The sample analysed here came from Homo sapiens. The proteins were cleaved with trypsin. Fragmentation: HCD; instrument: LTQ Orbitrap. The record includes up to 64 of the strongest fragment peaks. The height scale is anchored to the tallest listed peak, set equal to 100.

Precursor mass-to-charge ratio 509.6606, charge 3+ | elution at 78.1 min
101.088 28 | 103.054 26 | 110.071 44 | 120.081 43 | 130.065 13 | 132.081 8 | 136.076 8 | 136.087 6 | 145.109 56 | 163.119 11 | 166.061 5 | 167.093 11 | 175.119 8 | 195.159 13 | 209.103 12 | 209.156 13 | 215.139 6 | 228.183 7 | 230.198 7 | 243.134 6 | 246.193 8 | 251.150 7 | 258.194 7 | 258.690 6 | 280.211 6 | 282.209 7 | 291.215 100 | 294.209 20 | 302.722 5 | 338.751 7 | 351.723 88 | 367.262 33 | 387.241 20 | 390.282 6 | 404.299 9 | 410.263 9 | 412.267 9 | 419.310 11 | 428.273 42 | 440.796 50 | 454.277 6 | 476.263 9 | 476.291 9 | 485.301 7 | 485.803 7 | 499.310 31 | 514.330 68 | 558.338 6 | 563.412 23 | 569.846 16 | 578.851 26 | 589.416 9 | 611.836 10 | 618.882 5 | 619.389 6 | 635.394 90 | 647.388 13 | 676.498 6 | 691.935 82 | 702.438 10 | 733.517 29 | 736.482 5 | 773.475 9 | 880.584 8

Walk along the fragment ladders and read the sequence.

The neutral mass is 1525.960 Da for the 3+ precursor at m/z 509.6606.

Reading from the C-terminal end, the y series starts at water plus a proton (19.018):
y1 291.215: +272.197 = K(+144.10)
y2 563.412: +272.197 = K(+144.10)
y3 676.498: +113.086 = L/I
y4 733.517: +57.019 = G
y5 880.584: +147.067 = F
Last y ion to whole peptide (MH+): 646.38 = a gap (residues unknown)

Stepping through the b ions from the N-terminus, beginning from a proton (1.007):
b1 258.194: +257.187 = L/I with the terminal +144.10
b? 647.388: +389.194 = a gap (residues unknown)

Combined: [iTRAQ4plex]-L(389.194 Da)FGLK[iTRAQ4plex]K[iTRAQ4plex]. These steps give only the mass of each gap. Read L as L or I.

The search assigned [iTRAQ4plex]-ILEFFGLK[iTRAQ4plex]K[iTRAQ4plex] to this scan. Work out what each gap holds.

389.194 Da is LEF, whose residues add up to 389.195.
The peptide's calculated mass is 1525.960 Da.

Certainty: very high, 99%
Ion assignments: 120.081: F immonium, 145.109: whole tag, 215.139: int. LE-CO, 230.198: a1, 243.134: int. LE, 258.194: b1, 282.209: y2 2+, 291.215: y1, 338.751: y3 2+, 367.262: y4 2+, 440.796: y5 2+, 514.330: y6 2+, 563.412: y2, 569.846: y7-H2O 2+, 578.851: y7 2+, 618.882: b8 2+, 619.389: a4, 635.394: y8 2+, 647.388: b4, 676.498: y3, 733.517: y4, 880.584: y5